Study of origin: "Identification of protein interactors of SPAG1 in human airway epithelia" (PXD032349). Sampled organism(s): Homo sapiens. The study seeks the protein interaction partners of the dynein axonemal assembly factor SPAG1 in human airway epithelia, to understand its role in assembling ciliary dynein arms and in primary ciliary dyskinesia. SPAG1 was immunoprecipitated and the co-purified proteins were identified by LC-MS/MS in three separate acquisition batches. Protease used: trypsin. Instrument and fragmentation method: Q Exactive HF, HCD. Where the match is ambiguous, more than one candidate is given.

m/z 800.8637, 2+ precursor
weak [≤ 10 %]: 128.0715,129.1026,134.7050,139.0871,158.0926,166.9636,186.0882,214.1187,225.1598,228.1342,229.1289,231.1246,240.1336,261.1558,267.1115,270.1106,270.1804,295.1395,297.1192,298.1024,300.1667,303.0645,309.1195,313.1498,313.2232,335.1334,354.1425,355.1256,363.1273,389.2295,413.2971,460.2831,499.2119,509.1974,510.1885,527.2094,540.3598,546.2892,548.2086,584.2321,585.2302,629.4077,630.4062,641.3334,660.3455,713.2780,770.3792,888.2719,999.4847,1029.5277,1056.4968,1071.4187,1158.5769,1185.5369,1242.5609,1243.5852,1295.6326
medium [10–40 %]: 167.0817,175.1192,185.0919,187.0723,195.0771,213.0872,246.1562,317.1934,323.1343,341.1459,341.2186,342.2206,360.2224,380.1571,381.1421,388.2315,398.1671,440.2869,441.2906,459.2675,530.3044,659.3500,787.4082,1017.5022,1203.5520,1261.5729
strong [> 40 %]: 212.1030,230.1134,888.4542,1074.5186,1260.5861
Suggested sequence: [+26.0157]-EGQGEGETQEAAAAAR (medium, 80%)
Observed mass: 1599.713 Da
Identified fragments:
- 128.0715: a1
- 158.0926: y1-NH3
- 175.1192: y1
- 185.0919: a2
- 186.0882: int GQ
- 187.0723: int GE
- 195.0771: b2-H2O
- 212.1030: int TQ-H2O
- 213.0872: b2
- 214.1187: int AAA
- 229.1289: y2-NH3
- 230.1134: int TQ
- 246.1562: y2
- 300.1667: y3-NH3
- 313.1498: a3
- 317.1934: y3
- 323.1343: b3-H2O
- 341.1459: b3
- 380.1571: b4-H2O
- 381.1421: b4-NH3
- 388.2315: y4
- 398.1671: b4
- 459.2675: y5
- 499.2119: a5
- 509.1974: b5-H2O
- 510.1885: b5-NH3
- 527.2094: b5
- 530.3044: y6
- 584.2321: b6
- 641.3334: y7-H2O
- 659.3500: y7
- 713.2780: b7
- 770.3792: y8-NH3
- 787.4082: y8
- 888.4542: y9
- 999.4847: y10-H2O
- 1017.5022: y10
- 1071.4187: b10
- 1074.5186: y11
- 1203.5520: y12
- 1242.5609: y13-H2O
- 1260.5861: y13